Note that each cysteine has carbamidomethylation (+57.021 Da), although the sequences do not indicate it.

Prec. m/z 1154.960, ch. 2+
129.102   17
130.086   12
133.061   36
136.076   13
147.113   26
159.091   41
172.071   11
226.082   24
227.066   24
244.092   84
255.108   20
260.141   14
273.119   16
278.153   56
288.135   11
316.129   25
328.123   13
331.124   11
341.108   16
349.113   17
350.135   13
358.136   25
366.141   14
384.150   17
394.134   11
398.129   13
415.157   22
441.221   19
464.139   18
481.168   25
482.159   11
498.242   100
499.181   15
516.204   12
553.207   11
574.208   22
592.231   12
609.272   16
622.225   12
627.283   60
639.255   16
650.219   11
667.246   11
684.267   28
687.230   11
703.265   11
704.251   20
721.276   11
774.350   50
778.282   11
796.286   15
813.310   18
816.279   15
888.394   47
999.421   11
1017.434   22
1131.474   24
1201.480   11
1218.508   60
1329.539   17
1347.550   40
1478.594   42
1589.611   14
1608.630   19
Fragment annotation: 129.102 y1-H2O, 130.086 y1-NH3, 136.076 Imm-Y, 147.113 y1, 159.091 Imm-W, 172.071 int(NG), 226.082 b2-H2O, 227.066 b2-NH3, 244.092 b2, 255.108 int(NGT-H2O), 260.141 y2-H2O, 273.119 int(NGT), 278.153 y2, 288.135 int(TW), 316.129 int(WE), 331.124 int(ESN), 341.108 b3-NH3, 350.135 int(EGY), 358.136 b3, 398.129 b4-NH3, 415.157 b4, 441.221 y3, 498.242 y4, 499.181 b5-NH3, 516.204 b5, 609.272 y5-H2O, 627.283 y5, 684.267 b6-H2O, 774.350 y6, 813.310 b7-H2O, 888.394 y7, 999.421 y8-H2O, 1017.434 y8, 1131.474 y9, 1201.480 y10-NH3, 1218.508 y10, 1329.539 y11-H2O, 1347.550 y11, 1478.594 y12, 1589.611 y13-H2O
Sequence: DQNGTWEMESNENFEGYMK - confident
Mods: none; Formula: C97H137N25O37S2; Neutral mass: 2307.905 Da

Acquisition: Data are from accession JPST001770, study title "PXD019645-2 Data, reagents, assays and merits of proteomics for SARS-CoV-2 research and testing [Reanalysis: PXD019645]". Digestion enzyme: trypsin. Tandem mass spectra were obtained on Orbitrap Fusion Lumos.